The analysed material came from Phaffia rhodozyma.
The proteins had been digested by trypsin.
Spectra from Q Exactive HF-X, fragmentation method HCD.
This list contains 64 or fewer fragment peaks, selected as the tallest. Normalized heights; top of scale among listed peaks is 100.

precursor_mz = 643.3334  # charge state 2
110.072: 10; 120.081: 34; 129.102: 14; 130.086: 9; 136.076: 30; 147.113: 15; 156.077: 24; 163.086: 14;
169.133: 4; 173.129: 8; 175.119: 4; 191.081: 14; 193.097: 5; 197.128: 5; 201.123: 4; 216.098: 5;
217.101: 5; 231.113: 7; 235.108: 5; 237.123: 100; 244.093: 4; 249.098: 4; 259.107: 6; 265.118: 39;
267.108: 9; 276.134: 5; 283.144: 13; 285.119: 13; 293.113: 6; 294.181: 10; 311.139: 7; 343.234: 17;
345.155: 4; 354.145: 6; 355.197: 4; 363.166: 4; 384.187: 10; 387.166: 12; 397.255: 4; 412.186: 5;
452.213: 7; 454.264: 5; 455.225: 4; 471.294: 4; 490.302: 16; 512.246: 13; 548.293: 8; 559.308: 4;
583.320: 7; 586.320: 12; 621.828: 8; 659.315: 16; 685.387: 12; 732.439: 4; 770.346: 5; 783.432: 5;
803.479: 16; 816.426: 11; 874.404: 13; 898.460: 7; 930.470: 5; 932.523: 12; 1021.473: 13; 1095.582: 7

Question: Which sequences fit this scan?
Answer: [Carbamyl]-FYEANKPVFK
Posterior probability: 0.90
Could also be: none

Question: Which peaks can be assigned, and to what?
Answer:
120.081 → imm. F
129.102 → y1-18
130.086 → y1-17
136.076 → imm. Y
147.113 → y1
163.086 → a1
191.081 → b1
294.181 → y2
354.145 → b2
490.302 → y4
548.293 → y9^2
732.439 → y6
803.479 → y7
932.523 → y8
1095.582 → y9

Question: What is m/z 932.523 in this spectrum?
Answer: m/z 932.523 represents y8, namely the last 8 residues (EANKPVFK), charge 1+.

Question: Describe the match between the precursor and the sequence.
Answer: Calculated m/z 643.3324 implies an error of +1.5 ppm.

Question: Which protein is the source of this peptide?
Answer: Ketol-acid reductoisomerase, mitochondrial (A0A0F7SK34), residues 333 to 342.